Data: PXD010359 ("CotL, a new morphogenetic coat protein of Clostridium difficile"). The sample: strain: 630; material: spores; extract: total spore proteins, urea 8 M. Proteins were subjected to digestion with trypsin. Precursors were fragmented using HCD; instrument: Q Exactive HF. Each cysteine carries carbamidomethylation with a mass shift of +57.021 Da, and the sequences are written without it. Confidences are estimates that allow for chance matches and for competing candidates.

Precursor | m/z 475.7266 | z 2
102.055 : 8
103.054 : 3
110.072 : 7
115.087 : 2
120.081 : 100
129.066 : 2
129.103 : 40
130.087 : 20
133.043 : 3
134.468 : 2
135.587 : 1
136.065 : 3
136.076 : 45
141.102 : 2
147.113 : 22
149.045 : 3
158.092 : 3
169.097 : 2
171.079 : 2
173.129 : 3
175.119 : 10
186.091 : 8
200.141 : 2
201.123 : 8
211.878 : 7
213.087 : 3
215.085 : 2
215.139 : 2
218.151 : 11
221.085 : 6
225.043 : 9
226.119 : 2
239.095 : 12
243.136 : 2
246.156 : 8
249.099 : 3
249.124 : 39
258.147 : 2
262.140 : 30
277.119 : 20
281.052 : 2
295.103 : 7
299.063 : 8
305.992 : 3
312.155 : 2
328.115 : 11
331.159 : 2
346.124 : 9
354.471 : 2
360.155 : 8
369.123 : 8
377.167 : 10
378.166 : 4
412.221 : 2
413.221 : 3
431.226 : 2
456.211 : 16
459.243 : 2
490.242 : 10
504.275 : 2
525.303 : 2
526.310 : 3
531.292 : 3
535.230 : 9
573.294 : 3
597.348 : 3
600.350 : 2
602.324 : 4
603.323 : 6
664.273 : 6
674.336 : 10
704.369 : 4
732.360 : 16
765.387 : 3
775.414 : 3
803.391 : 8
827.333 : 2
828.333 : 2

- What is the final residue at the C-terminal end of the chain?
  That is lysine (K).

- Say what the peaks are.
  imm(E) at 102.055, imm(F) at 120.081, y1-H2O at 129.103, y1-NH3 at 130.087, y1 at 147.113, TV-CO internal at 173.129, TV internal at 201.123, PN(+0.98) internal at 213.087, a2 at 249.124, y2 at 262.140, b2 at 277.119, VPN(+0.98) internal at 312.155, PN(+0.98)D internal at 328.115, b3-H2O at 360.155, y3 at 377.167, b3 at 378.166, y4-H2O at 456.211, y5 at 573.294, y6 at 674.336

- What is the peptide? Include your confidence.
  1. FETVPN(+0.98)DK: 0.99

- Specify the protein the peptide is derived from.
  UDP-N-acetylmuramoyl-L-alanyl-D-glutamate--2,6-diaminopimelate ligase (murE, Q182Z8), residues 332 to 339.

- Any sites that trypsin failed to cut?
  No.

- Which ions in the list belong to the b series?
  b2 and b3.